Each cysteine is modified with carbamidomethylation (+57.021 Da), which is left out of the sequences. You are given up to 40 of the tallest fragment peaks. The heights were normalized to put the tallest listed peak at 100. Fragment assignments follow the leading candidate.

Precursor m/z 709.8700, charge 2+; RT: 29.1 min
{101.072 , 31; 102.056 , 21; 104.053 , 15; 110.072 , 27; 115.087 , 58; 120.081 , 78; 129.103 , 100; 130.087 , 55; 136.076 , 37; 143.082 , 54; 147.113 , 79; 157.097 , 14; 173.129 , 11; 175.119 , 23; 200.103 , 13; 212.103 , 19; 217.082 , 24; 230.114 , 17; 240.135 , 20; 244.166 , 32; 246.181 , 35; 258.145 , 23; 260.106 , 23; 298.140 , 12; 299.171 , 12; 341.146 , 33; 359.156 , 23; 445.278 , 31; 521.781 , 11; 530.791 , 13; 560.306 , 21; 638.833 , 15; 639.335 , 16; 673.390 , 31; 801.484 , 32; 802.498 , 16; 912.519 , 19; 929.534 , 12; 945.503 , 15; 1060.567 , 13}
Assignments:
m/z 101.07: Q immonium
m/z 102.06: E immonium
m/z 104.05: M immonium
m/z 115.09: a1
m/z 129.10: y1-H2O
m/z 130.09: y1-NH3
m/z 143.08: b1
m/z 147.11: y1
m/z 200.10: internal-AQ
m/z 212.10: b2-H2O
m/z 217.08: internal-SE
m/z 230.11: b2
m/z 246.18: y2
m/z 260.11: internal-MQ
m/z 299.17: internal-AQV
m/z 341.15: b3-H2O
m/z 359.16: b3
m/z 445.28: y4
m/z 530.79: y9 2+
m/z 560.31: y5
m/z 638.83: y11 2+
m/z 639.34: y11 2+ iso1
m/z 673.39: y6
m/z 801.48: y7
m/z 912.52: y8-NH3
m/z 929.53: y8
Proposed sequence: [Carbamyl]-VSEMQKLDAQVK
Probability correct: 0.99
Theoretical neutral mass: 1417.7235 Da | Matched intensity: 71% | Cleavages seen: 10 of 11 | Neutral mass: 1417.725 Da

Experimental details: Material from Homo sapiens was analysed. Experimental condition: material: lung tissue; clinical group: lung squamous cell carcinoma tumor; method: label-free LC-MS/MS, Q Exactive, basic reversed-phase fractionation; fraction: bRPLC fraction 08. Enzyme used for proteolysis: trypsin. Fragmented by HCD.